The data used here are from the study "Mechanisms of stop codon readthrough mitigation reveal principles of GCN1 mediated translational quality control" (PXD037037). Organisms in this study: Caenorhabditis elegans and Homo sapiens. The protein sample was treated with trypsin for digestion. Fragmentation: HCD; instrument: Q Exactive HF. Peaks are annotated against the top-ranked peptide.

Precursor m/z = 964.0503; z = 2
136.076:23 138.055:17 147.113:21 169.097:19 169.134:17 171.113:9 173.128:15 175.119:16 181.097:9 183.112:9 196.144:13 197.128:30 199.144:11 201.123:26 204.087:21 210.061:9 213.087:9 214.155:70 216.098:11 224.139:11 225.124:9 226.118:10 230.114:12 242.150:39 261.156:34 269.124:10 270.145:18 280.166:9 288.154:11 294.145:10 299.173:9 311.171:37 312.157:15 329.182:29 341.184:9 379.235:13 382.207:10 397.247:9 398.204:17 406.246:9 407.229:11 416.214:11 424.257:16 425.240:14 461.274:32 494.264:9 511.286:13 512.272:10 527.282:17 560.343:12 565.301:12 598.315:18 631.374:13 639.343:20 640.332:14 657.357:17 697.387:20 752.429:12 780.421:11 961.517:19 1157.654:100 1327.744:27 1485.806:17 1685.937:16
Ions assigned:
  147.113 y_1
  261.156 y_2
  461.274 y_4
  560.343 y_5
  631.374 y_6
  961.517 y_9
  1157.654 y_11
  1327.744 y_13
  1485.806 y_15
  1685.937 y_17
  242.150 b_2
  329.182 b_3
  657.357 b_7
  224.139 b_2-H2O
  225.124 b_2-NH3
  311.171 b_3-H2O
  312.157 b_3-NH3
  424.257 b_4-H2O
  425.240 b_4-NH3
  511.286 b_5-H2O
  512.272 b_5-NH3
  639.343 b_7-H2O
  640.332 b_7-NH3
  752.429 b_8-H2O
  214.155 a_2
  169.134 PV-CO internal
  171.113 GL internal
  173.128 IS-CO internal
  183.112 IS-H2O internal
  197.128 PV internal
  201.123 IS internal
  216.098 SAG internal
  230.114 TQ internal
  270.145 SLS-H2O internal
  288.154 SLS internal
  299.173 QAV internal
  527.282 PVTTQ internal
  598.315 PVTTQA internal
Rank 1: QISLSAGLPVTTQAVTVNK - 0.99
Molecular formula: C84H147N23O28
Bonds covered: 12 of 18
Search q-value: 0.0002
Precursor neutral mass: 1926.086 Da
Stretches of unproven order: Q1-I2, S5-A6, P9-V10, T11-Q13, T16-V17